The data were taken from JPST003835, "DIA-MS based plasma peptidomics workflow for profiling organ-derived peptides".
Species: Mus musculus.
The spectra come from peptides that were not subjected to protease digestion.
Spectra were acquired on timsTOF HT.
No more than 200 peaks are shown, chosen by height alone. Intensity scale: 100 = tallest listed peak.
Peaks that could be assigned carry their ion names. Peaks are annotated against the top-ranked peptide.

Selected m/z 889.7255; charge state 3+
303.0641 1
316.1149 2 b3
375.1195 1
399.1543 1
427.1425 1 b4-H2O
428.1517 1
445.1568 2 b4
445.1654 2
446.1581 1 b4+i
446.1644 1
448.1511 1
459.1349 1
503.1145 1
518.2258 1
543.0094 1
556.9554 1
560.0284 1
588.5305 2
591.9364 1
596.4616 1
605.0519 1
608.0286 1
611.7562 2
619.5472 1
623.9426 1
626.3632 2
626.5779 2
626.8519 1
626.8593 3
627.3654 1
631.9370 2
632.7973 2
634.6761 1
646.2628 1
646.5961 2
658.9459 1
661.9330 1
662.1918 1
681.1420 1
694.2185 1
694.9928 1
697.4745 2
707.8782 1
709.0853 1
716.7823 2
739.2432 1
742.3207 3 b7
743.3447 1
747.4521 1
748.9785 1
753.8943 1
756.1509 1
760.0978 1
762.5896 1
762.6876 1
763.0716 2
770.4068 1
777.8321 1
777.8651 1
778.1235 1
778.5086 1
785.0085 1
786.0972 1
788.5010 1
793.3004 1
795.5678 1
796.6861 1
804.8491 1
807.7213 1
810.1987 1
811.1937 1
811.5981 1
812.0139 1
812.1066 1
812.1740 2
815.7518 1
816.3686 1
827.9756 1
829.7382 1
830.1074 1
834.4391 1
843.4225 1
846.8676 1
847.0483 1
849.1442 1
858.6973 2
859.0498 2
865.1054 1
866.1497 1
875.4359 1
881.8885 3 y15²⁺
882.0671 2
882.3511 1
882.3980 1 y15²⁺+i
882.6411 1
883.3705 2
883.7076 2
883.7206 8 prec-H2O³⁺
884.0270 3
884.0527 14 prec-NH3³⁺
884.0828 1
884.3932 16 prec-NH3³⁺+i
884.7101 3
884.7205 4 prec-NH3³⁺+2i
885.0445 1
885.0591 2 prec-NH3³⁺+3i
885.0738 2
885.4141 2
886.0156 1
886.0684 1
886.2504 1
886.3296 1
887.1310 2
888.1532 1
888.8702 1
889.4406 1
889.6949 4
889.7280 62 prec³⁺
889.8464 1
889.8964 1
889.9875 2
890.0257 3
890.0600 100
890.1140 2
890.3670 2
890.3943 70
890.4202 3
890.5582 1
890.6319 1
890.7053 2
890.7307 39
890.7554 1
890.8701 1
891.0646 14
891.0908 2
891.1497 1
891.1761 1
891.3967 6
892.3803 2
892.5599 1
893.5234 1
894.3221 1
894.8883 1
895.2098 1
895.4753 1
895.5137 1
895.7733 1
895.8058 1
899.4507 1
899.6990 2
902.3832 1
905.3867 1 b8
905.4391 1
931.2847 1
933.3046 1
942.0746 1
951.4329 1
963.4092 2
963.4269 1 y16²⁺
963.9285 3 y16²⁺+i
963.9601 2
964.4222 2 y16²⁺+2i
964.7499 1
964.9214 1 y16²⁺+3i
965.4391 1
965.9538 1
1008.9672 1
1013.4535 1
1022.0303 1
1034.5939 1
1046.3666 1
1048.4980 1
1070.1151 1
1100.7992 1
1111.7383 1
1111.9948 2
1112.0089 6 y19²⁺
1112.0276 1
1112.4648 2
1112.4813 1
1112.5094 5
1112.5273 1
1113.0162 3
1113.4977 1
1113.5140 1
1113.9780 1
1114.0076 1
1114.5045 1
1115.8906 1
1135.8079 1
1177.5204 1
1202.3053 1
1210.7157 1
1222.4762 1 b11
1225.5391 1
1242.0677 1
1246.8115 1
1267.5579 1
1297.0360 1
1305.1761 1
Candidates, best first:
- EGEEPTVYSDDEEPKDETARKNE: 60%
Measured neutral mass: 2666.155 Da